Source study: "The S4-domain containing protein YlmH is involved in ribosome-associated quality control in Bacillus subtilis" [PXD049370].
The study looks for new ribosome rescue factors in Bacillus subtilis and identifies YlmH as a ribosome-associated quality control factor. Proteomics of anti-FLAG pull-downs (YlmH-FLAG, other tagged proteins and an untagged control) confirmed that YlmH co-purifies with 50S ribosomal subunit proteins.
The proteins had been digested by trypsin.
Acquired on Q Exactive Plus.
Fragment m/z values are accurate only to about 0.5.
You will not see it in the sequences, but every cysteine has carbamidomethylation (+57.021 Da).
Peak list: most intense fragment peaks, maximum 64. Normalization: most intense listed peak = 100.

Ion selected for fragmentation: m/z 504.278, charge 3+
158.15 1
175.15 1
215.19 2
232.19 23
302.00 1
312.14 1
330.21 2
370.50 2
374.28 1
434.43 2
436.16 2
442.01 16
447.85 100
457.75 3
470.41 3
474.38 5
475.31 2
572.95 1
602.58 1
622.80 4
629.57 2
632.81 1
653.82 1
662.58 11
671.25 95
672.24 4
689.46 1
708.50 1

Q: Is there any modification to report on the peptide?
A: Modifications to report: none.

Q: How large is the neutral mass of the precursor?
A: 1509.812 Da, which is the difference m/z − 1.00728 multiplied by 3.

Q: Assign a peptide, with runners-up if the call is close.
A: GLPVRGQNSKNNAR
Confidence in the match: almost certain

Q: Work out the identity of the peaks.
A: 442.01 y12-H2O^3 or y12-NH3^3; 447.85 y12^3; 474.38 y4; 475.31 y4 iso1; 622.80 y11^2; 671.25 y12^2; 708.50 b7

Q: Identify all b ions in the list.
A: b7.

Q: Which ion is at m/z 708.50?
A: Peak m/z 708.50 -> b7: the first 7 residues (GLPVRGQ), charge 1+.

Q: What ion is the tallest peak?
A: The ion y12^3 accounts for m/z 447.85: the last 12 residues (PVRGQNSKNNAR), charge 3+.